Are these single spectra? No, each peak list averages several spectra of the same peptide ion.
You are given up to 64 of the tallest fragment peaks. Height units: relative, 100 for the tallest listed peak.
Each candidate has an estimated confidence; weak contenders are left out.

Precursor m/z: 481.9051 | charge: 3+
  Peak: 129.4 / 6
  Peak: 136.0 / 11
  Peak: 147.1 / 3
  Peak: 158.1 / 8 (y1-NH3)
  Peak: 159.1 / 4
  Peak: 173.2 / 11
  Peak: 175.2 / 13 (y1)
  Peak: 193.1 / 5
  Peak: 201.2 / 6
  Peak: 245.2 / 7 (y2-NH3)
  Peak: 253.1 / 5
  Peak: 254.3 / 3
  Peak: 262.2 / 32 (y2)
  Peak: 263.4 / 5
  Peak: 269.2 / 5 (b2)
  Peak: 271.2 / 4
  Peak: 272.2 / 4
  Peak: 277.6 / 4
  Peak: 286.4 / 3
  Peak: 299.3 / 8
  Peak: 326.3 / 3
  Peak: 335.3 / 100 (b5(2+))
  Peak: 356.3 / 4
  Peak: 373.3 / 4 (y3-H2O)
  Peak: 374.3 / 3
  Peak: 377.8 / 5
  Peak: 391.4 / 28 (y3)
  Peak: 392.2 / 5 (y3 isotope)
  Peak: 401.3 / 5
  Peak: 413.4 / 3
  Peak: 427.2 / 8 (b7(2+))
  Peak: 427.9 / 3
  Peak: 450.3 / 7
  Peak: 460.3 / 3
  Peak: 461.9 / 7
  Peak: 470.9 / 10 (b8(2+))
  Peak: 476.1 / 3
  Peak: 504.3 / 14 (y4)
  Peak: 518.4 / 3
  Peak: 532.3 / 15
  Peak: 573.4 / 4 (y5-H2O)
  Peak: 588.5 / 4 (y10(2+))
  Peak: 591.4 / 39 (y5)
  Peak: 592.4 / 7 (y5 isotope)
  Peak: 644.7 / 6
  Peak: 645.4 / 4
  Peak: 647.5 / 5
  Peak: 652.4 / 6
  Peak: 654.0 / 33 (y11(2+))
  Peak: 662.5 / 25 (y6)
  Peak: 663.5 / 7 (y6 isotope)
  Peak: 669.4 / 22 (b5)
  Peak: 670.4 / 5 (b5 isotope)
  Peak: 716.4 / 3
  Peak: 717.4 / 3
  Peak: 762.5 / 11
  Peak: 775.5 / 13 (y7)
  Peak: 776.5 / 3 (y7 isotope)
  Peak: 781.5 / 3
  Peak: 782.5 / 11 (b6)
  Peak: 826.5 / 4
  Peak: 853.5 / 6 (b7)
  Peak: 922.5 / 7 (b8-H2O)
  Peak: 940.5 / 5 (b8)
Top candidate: HMREDIASIESR, probability 99%
Mods: none; Molecular formula: C58H98N20O21S; Calculated mass: 1442.6936 Da; Bond coverage: 9 of 11

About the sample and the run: Source organism: Zea mays. The method of fragmentation was HCD. MS2 resolution: low (0.5 m/z tolerance).